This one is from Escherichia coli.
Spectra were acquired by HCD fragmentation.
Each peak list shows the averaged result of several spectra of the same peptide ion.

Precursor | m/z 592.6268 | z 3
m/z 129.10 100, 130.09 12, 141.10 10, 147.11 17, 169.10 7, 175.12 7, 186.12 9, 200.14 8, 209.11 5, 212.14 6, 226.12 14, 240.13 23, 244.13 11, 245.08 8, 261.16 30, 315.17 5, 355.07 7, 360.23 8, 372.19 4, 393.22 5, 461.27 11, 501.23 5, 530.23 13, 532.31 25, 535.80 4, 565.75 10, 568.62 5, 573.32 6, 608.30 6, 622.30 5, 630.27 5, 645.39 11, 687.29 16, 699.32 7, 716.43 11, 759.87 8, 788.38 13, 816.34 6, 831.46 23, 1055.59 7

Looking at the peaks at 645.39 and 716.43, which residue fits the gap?
Observed 71.04, residue mass 71.04, matched to alanine (A).

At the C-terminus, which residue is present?
It is lysine (K).

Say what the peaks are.
| m/z | ion |
|---|---|
| 147.11 | y1 |
| 261.16 | y2 |
| 360.23 | y3 |
| 461.27 | y4 |
| 532.31 | y5 |
| 645.39 | y6 |
| 716.43 | y7 |
| 831.46 | y8 |
| 200.14 | b2 |
| 315.17 | b3 |
| 630.27 | b6 |
| 129.10 | y1-H2O |
| 130.09 | y1-NH3 |
| 244.13 | y2-NH3 |

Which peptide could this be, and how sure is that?
AKDEADEK[Carboxymethyl]DAIATVNK
Conf.: 99%
Lower-ranked matches: none found

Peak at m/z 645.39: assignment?
The ion observed at m/z 645.39 is y6. It represents the last 6 residues (IATVNK), charge 1+.